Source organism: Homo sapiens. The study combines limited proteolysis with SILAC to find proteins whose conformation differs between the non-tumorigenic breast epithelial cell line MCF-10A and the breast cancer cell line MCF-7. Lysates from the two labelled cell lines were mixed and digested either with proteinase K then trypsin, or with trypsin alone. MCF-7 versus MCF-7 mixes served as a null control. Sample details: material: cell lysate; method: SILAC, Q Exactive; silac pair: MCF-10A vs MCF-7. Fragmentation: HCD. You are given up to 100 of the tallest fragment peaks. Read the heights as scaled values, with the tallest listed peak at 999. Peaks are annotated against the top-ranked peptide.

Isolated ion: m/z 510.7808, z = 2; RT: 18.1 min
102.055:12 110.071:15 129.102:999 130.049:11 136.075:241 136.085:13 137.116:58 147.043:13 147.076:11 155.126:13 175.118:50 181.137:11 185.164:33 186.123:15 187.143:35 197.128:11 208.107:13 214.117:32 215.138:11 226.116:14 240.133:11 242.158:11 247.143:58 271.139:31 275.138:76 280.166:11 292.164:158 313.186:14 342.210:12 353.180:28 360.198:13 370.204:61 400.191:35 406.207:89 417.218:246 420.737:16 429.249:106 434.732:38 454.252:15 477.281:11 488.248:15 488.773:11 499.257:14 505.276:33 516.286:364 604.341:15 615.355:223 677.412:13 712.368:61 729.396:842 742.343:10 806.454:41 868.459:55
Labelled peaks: [(175.118, "y1"), (360.198, "y3"), (417.218, "y4"), (516.286, "y5"), (615.355, "y6"), (729.396, "y7"), (429.249, "y8^2"), (292.164, "b2"), (406.207, "b3"), (505.276, "b4"), (604.341, "b5"), (400.191, "y4-NH3"), (499.257, "y5-NH3"), (712.368, "y7-NH3"), (420.737, "y8-NH3^2"), (275.138, "b2-NH3"), (488.248, "b4-NH3"), (477.281, "a4"), (186.123, "int NV-CO"), (214.117, "int NV"), (313.186, "int NVV"), (342.210, "int KNV"), (370.204, "int NVVG"), (136.075, "Y immonium")]
Candidate sequences:
* YKNVVGGQR (99%)
Theoretical neutral mass: 1019.5512 Da | Precursor error: -4.1 ppm | Cleavages seen: 7 of 8 | Protein: 14-3-3 protein sigma (SFN, P31947) | Protein positions: 48-56 | Precursor neutral mass: 1019.547 Da